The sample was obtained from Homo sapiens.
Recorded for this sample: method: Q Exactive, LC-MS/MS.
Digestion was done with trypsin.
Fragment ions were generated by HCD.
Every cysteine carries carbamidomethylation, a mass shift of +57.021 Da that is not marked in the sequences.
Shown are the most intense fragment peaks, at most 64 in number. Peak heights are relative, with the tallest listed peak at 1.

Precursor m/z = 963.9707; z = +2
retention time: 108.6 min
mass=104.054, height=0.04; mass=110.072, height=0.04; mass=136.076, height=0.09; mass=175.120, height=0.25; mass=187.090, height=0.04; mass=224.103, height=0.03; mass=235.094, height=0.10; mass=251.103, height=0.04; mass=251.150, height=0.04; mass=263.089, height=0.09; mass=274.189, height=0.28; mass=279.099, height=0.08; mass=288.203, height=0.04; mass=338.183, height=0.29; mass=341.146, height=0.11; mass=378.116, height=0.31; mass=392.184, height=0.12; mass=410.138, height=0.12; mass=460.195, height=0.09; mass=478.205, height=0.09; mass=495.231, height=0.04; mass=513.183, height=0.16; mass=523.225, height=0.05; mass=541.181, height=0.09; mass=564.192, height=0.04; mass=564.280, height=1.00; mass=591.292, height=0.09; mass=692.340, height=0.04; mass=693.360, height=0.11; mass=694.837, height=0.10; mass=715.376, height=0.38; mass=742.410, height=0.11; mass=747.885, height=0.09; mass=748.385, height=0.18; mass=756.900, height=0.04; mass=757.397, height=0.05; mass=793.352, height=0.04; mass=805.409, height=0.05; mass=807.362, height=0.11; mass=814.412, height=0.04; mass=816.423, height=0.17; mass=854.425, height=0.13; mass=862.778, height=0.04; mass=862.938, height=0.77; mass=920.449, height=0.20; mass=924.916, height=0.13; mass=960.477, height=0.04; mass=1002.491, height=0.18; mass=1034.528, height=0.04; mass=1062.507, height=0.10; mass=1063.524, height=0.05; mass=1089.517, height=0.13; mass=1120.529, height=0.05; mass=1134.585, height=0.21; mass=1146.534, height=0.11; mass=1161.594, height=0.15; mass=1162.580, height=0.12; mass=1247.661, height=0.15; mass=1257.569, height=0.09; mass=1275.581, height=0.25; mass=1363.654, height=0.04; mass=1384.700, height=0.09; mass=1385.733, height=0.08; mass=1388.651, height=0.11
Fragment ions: 175.120 -> y1 +R, 338.183 -> y2 +Y, 564.280 -> y4 +PE, 807.362 -> y6 +QD, 920.449 -> y7 +I, 1134.585 -> y9 +TI, 1247.661 -> y10 +L, 756.900 -> y12^2 +QH, 814.412 -> y13^2 +N[Deamidated], 862.938 -> y14^2 +P, 793.352 -> b7, 1363.654 -> b12, 747.885 -> y12-18^2, 748.385 -> y12-17^2, 805.409 -> y13-18^2, 854.425 -> y14-17^2, 251.150 -> int HL, 341.146 -> int PN[Deamidated]Q, 478.205 -> int PN[Deamidated]QH, 591.292 -> int PN[Deamidated]QHL, 692.340 -> int PN[Deamidated]QHLT, 110.072 -> Imm-H, 136.076 -> Imm-Y, 757.397 -> y12^2+i
Interpretation: SDPN[Deamidated]QHLTIIQDPEYR
Confidence: 85%
Lower-ranked matches: SDPNQ[Deamidated]HLTIIQDPEYR (15%)
Mods: deamidation on N4; Elemental formula: C83H127N23O30; Share of listed intensity explained: 49%